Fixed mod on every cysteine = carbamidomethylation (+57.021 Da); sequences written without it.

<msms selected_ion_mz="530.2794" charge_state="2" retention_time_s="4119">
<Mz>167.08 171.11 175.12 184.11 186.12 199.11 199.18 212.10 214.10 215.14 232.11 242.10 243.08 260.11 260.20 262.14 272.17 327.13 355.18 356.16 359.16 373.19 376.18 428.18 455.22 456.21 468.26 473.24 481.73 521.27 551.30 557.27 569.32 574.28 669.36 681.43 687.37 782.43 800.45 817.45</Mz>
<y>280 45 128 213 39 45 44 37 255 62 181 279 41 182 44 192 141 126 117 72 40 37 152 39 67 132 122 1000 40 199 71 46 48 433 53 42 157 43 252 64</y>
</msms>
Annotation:
y4	473.24
y5	574.28
b2-H2O	242.10
y7	800.45
PN-CO internal	184.11
precursor-H2O(2+)	521.27
y2	262.14
b2	260.11
a2	232.11
y6	687.37
y3	376.18
y4-NH3	456.21
PND internal	327.13
b4-H2O	468.26
b3-H2O	355.18
b3-NH3	356.16
y4-H2O	455.22
LT internal	215.14
y6-H2O	669.36
b5-H2O	569.32
TP-CO internal	171.11
TP internal	199.11
y7-H2O	782.43
b2-NH3	243.08
y3-NH3	359.16
TPND internal	428.18
b3	373.19
PN internal	212.10
Candidate peptides:
1. QMLLTPNDK (99%)
Mass error: +1.1 ppm | Bond coverage: 6 of 8 | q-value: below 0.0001 | Neutral mass: 1058.544 Da

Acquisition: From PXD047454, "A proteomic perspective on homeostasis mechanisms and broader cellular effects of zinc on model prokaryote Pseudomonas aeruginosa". Sample: Pseudomonas aeruginosa PAO1. Sample conditions: material: cells; medium: M9 minimal medium; time: 16 h (mid-log phase). The digesting enzyme was trypsin. Instrument used: Q Exactive.